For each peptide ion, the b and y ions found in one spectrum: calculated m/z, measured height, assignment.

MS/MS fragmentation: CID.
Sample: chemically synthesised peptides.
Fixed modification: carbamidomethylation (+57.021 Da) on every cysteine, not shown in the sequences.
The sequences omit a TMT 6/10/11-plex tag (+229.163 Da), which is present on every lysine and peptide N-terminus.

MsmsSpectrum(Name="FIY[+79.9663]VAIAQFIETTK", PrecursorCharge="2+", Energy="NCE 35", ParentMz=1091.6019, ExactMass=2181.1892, data={376.276: (79.00, "y1"), 377.239: (38.99, "b1"), 477.323: (10.00, "y2"), 490.323: (34.01, "b2"), 548.316: (3.00, "y7++"), 578.371: (18.01, "y3"), 583.835: (9.00, "y8++"), 640.377: (5.00, "y9++"), 707.414: (22.00, "y4"), 725.429: (5.00, "y11++"), 733.352: (36.01, "b3"), 820.498: (28.00, "y5"), 832.421: (40.99, "b4"), 846.944: (12.00, "y12++"), 903.458: (56.98, "b5"), 967.566: (39.99, "y6"), 1016.542: (100.00, "b6"), 1095.625: (8.00, "y7"), 1166.662: (52.98, "y8"), 1215.638: (23.00, "b8"), 1279.746: (23.00, "y9"), 1350.783: (38.99, "y10"), 1362.706: (17.00, "b9"), 1449.851: (12.00, "y11"), 1475.790: (12.00, "b10"), 1604.833: (16.00, "b11"), 1692.881: (14.00, "y12"), 1705.880: (1.00, "b12"), 1805.965: (12.00, "y13"), 1806.928: (8.00, "b13")})

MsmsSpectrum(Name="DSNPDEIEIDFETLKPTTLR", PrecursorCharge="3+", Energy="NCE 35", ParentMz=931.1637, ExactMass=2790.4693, data={345.197: (9.38, "b1"), 432.229: (6.25, "b2"), 472.808: (6.25, "y6++"), 490.298: (3.12, "y4"), 529.350: (6.25, "y7++"), 546.272: (28.12, "b3"), 579.874: (28.12, "y8++"), 587.351: (53.12, "y5"), 644.395: (3.12, "y9++"), 717.930: (87.50, "y10++"), 758.352: (43.75, "b5"), 775.443: (12.50, "y11++"), 831.985: (21.88, "y12++"), 887.394: (43.75, "b6"), 896.506: (6.25, "y13++"), 944.609: (18.75, "y6"), 953.048: (15.62, "y14++"), 1000.478: (21.88, "b7"), 1017.570: (40.62, "y15++"), 1057.693: (9.38, "y7"), 1103.070: (100.00, "b15++"), 1123.609: (37.50, "y17++"), 1129.521: (25.00, "b8"), 1158.741: (18.75, "y8"), 1180.631: (3.12, "y18++"), 1202.120: (6.25, "b17++"), 1224.147: (18.75, "y19++"), 1242.605: (12.50, "b9"), 1287.783: (12.50, "y9"), 1309.186: (15.62, "b19++"), 1357.632: (59.38, "b10"), 1434.852: (9.38, "y10"), 1504.700: (3.12, "b11"), 1549.879: (12.50, "y11"), 1633.743: (6.25, "b12")})